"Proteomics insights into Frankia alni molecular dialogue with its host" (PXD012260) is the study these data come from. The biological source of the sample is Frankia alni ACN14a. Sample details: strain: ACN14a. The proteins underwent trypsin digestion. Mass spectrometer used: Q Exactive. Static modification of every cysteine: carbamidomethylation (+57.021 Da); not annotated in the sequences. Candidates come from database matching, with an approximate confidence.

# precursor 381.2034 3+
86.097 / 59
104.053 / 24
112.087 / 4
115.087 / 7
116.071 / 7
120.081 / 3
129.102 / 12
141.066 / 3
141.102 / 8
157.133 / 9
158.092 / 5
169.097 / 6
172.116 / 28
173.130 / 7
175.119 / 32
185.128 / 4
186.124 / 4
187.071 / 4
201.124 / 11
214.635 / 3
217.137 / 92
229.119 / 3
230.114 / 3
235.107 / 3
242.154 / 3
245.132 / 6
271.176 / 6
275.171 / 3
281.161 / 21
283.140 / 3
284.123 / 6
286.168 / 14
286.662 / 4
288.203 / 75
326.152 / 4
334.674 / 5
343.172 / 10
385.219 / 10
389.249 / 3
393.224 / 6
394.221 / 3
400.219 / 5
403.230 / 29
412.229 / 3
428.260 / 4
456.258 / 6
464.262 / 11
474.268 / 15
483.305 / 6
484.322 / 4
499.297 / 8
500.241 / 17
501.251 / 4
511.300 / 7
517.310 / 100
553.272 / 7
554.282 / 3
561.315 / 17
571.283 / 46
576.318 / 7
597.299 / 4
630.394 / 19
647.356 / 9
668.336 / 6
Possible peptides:
#1 ADRLDPADLR | 99%
Elemental formula: C47H80N16O17
Mass error: -0.3 ppm
Bonds covered: 8 of 9
From protein: Dihydrolipoamide acetyltransferase component of pyruvate dehydrogenase complex (aceF, Q0RUI8)
Position in protein: 440-449
Taxon: Frankia alni
Fragment matches:
86.097 imm. L/I
112.087 imm. R-NH3
158.092 y1-NH3
175.119 y1
187.071 b2
271.176 y2-NH3
284.123 DPA internal
288.203 y2
334.674 b6^2
343.172 b3
385.219 y3-H2O
400.219 y7^2
403.230 y3
428.260 a4
456.258 b4
474.268 y4
553.272 b5-H2O
571.283 b5
668.336 b6